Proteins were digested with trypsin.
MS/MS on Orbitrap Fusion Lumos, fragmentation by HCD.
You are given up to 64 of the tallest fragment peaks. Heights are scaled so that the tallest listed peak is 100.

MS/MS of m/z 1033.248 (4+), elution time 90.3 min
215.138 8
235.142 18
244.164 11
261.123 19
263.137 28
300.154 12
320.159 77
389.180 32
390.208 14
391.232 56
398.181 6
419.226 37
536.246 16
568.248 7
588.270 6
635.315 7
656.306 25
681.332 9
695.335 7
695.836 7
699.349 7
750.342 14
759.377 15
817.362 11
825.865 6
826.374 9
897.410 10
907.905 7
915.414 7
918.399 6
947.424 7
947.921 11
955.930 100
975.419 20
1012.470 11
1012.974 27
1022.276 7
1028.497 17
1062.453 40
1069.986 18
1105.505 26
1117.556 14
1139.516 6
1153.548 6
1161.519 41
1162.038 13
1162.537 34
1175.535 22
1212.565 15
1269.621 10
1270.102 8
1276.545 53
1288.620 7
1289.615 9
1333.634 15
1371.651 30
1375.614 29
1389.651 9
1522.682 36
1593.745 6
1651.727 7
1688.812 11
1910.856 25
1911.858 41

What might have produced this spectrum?
VYGVPGWGSTISELM(+15.99)LTLADIPYQFVDVSGFDHEGASR
Certainty: confident

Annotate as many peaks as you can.
215.138 int. TI
235.142 a2
261.123 int. LM(+15.99)
263.137 b2
300.154 int. LAD
320.159 b3
389.180 int. PYQ
390.208 y4
391.232 a4
398.181 int. PGWG
419.226 b4
536.246 int. PYQF
635.315 int. PYQFV
656.306 y6
750.342 int. PYQFVD
759.377 b7
817.362 y15-NH3^2
825.865 y15^2
826.374 y15^2+i
918.399 y8
947.424 y17-NH3^2
947.921 y17-NH3^2+i
955.930 y17^2
975.419 y9
1012.470 y18^2
1012.974 y18^2+i
1062.453 y10
1069.986 y19^2
1105.505 y20^2
1117.556 b11
1161.519 y11
1162.038 y21^2
1162.537 y21^2+i
1212.565 y22^2
1276.545 y12
1333.634 b13
1375.614 y13
1522.682 y14
1593.745 b15
1688.812 b16-H2O
1910.856 y17
1911.858 y17+i

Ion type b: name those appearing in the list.
b2, b3, b4, b7, b11, b13 and b15.

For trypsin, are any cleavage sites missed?
None.